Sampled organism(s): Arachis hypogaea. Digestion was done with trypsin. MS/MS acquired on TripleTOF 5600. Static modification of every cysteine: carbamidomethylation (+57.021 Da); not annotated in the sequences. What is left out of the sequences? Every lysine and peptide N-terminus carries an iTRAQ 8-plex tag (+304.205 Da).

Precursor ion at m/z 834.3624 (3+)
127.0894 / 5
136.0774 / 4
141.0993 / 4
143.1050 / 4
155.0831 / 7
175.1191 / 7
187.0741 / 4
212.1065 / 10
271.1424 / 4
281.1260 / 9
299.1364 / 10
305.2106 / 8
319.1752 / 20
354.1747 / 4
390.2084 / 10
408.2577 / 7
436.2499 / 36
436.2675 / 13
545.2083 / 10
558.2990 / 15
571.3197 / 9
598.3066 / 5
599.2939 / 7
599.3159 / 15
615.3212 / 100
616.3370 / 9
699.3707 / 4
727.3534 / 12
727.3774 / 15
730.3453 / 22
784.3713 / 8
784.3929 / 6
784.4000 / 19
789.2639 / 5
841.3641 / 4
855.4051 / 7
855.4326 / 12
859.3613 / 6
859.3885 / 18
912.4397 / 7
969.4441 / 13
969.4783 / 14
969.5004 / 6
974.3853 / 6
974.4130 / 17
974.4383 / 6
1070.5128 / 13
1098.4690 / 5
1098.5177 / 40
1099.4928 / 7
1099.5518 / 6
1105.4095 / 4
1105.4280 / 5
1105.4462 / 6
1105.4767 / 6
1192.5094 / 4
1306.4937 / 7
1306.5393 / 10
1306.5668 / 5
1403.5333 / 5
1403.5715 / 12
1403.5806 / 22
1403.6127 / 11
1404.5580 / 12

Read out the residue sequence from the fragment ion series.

Precursor m/z 834.3624 at 3+ works out to 2500.065 Da neutral mass.

Beginning at water plus a proton (19.018), read the y ions from the C-terminus:
y1 175.1191: +156.1013 = R
y3 319.1752: +144.0561 = a gap that could be G + S
y4 390.2084: +71.0332 = A
y6 558.2990: +168.0906 = a gap that could be A + P
y7 615.3212: +57.0222 = G
y8 730.3453: +115.0241 = D
y9 859.3885: +129.0432 = E
y10 974.4130: +115.0245 = D
y11 1105.4462: +131.0332 = M
y 1306.5393: +201.0931 = a gap that could be N + S
y 1403.5806: +97.0413 = P
The whole peptide (MH+) lies 1097.49 above the last y ion, matching a gap that this step does not resolve

The b series goes from the N-terminus, and its starting value is a proton (1.007):
b1 436.2499: +435.2426 = M with the terminal +304.21
b2 599.3159: +163.0660 = Y
b3 727.3774: +128.0615 = Q
b4 784.4000: +57.0226 = G
b5 855.4326: +71.0326 = A
b6 912.4397: +57.0071 = G
b7 969.4783: +57.0386 = G
b8 1098.5177: +129.0394 = E

The steps fix MYQGAGGEP[201.0931]MDEDG[168.0906]A[144.0561]R, where a mass stands for residues that they leave open.

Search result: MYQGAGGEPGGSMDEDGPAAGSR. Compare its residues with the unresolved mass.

201.0931 Da is GGS, whose residues add up to 201.075.
168.0906 Da is PA, whose residues add up to 168.090.
144.0561 Da is GS, whose residues add up to 144.053.
Whole peptide: calculated 2500.090 Da, measured 2500.065.

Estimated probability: 99%
Ions assigned:
mz,ion
136.0774,imm(Y)
155.0831,int PG
175.1191,y1
271.1424,y6-NH3^2
299.1364,int PGGS
305.2106,whole tag
319.1752,y3
390.2084,y4
408.2577,a1
436.2499,b1
558.2990,y6
571.3197,a2
599.3159,b2
615.3212,y7
699.3707,a3
727.3774,b3
730.3453,y8
784.4000,b4
841.3641,y9-H2O
855.4326,b5
859.3613,y19^2
859.3885,y9
912.4397,b6
969.4783,b7
974.4130,y10
1098.5177,b8
1105.4462,y11
1192.5094,y12
1306.5393,y14
1403.5806,y15